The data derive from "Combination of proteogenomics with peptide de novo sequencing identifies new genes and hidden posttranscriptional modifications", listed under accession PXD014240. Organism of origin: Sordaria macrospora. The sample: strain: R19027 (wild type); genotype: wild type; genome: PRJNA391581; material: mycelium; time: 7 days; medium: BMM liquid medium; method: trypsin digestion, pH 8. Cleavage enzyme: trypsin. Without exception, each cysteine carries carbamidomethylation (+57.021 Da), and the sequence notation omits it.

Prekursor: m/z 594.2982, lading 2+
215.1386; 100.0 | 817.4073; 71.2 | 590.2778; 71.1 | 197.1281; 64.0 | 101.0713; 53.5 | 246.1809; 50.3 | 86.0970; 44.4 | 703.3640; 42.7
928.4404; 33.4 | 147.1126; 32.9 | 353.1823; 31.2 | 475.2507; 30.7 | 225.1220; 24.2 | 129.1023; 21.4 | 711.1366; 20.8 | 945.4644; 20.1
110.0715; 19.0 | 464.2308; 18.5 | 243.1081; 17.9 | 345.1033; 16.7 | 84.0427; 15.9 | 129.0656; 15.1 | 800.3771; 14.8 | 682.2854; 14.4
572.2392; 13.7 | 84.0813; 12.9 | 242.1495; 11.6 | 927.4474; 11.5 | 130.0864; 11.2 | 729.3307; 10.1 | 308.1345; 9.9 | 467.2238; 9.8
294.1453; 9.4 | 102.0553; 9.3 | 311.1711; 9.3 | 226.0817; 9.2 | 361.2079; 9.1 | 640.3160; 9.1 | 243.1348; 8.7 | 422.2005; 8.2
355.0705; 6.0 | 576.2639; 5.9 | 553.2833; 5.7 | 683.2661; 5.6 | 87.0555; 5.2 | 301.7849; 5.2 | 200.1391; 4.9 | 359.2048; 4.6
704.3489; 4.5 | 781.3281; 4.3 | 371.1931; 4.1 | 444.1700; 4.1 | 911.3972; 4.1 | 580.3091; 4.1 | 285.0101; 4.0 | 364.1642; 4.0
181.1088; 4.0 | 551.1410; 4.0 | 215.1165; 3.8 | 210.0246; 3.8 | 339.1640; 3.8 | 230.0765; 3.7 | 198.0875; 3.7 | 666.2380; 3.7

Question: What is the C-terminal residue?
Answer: Residue: lysine (K).

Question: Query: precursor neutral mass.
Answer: Taking the proton mass 1.00728 off the m/z and then multiplying by 2 gives 1186.582 Da.

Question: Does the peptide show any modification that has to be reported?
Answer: Modifications to report: none.

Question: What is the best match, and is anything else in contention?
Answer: EIQNIDNDVK
How sure: 99%

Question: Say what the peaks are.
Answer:
  147.1126 y1 +K
  246.1809 y2 +V
  361.2079 y3 +D
  475.2507 y4 +N
  590.2778 y5 +D
  703.3640 y6 +I
  817.4073 y7 +N
  945.4644 y8 +Q
  243.1348 b2 +EI
  371.1931 b3 +Q
  129.1023 y1-18
  130.0864 y1-17
  800.3771 y7-17
  927.4474 y8-18
  928.4404 y8-17
  464.2308 y8-18^2+
  225.1220 b2-18
  353.1823 b3-18
  467.2238 b4-18
  580.3091 b5-18
  102.0553 a1
  215.1386 a2
  230.0765 internal DN
  242.1495 internal IQ
  243.1081 internal QN
  345.1033 internal DND
  444.1700 internal DNDV
  84.0813 imm K-17
  86.0970 imm L/I
  87.0555 imm N
  101.0713 imm Q

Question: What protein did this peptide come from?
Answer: V-type proton ATPase subunit C (SMACR_08457, A0A8S8ZI23), residues 129 to 138.